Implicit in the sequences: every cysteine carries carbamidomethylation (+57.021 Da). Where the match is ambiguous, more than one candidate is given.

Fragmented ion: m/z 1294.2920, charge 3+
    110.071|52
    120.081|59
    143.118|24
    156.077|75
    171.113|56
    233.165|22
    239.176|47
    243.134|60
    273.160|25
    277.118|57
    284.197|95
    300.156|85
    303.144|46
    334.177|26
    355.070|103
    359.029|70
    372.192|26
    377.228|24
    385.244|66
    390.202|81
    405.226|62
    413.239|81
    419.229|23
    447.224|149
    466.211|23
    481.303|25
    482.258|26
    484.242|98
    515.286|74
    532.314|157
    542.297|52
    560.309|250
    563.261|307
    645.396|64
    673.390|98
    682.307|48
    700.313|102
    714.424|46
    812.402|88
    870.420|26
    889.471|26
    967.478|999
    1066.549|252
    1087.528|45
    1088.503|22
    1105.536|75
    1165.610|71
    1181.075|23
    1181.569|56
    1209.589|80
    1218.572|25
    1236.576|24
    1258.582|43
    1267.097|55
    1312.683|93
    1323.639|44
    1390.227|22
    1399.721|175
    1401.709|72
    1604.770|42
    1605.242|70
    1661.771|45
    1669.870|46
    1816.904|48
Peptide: LGIEFISEDTMLNGPSGSTDFGNVSFVVPGIHPYFH, probability 99%
Formula: C178H258N42O54S; Theoretical neutral mass: 3879.8454 Da; Explained intensity: 81%; Cleavages seen: 23 of 35; Neutral mass: 3879.854 Da; Stretches of unproven order: L1-G2, S7-E8, D9-T10, L12-N13, P15-D20, G22-V24, G30-I31
Peak annotations: 110.071 is imm H, 120.081 is imm F, 143.118 is a2, 156.077 is y1, 171.113 is b2, 243.134 is internal-IE, 277.118 is internal-EF, 284.197 is b3, 300.156 is internal-GIE, 303.144 is y2, 334.177 is internal-VSF, 372.192 is internal-IEF-H2O, 385.244 is a4, 390.202 is internal-IEF, 405.226 is internal-PGIH, 413.239 is b4, 447.224 is internal-GIEF, 466.211 is y3, 484.242 is y8++, 532.314 is a5, 542.297 is b5-H2O, 560.309 is b5, 563.261 is y4, 645.396 is a6, 673.390 is b6, 700.313 is y5, 870.420 is y7, 889.471 is b8, 967.478 is y8, 1066.549 is y9, 1087.528 is b10-H2O, 1105.536 is b10, 1165.610 is y10, 1181.075 is y22++, 1181.569 is y22++ iso1, 1209.589 is y23++, 1218.572 is b11-H2O, 1236.576 is b11, 1312.683 is y11, 1399.721 is y12, 1669.870 is y15, 1816.904 is y16

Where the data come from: The origin of the sample is Homo sapiens. For these spectra the fragmentation method was HCD.